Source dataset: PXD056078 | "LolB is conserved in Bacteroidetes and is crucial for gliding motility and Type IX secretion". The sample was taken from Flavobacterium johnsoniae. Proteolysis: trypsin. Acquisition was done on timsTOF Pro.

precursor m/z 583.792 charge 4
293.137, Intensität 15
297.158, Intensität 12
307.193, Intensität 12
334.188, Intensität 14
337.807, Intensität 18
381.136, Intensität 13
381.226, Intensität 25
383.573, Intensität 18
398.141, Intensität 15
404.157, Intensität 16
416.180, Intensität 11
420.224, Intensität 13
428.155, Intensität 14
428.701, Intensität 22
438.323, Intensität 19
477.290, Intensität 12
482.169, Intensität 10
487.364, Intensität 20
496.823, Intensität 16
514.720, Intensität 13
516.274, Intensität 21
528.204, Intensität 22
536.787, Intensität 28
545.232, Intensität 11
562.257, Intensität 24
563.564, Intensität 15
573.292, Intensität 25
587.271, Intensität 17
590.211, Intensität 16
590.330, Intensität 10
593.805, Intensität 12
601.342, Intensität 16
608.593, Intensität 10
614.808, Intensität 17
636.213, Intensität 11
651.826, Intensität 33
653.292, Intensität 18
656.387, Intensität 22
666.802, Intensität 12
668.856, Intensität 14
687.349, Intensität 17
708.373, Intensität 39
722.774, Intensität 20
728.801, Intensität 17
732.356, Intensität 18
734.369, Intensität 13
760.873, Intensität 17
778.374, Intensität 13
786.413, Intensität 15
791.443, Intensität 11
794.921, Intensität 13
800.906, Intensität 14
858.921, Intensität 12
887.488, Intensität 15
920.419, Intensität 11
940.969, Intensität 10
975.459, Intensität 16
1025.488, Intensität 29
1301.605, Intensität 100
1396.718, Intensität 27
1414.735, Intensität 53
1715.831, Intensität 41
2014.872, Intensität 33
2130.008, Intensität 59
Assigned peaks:
m/z 381.226: y3 +PHK
m/z 656.387: y5 +FK
m/z 536.787: y8 2+ +WTE
m/z 593.805: y9 2+ +N
m/z 1301.605: y10 +D
m/z 1414.735: y11 +L
m/z 800.906: y12 2+ +W
m/z 732.356: b7
m/z 1396.718: y11-H2O
ID: GIIGYNNWLDNWTEFKPHK
P(correct): 0.90
PTMs: none
Chemical formula: C110H154N28O29
Intensity explained: 23%
Cleavages seen: 7 of 18
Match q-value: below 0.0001
Protein: T9SS C-terminal target domain-containing protein (SAMN05444388_104392, A0A1M5N246)
Organism: Flavobacterium johnsoniae
Order not shown by the fragments: G1-N7, W12-E14, F15-K16, P17-K19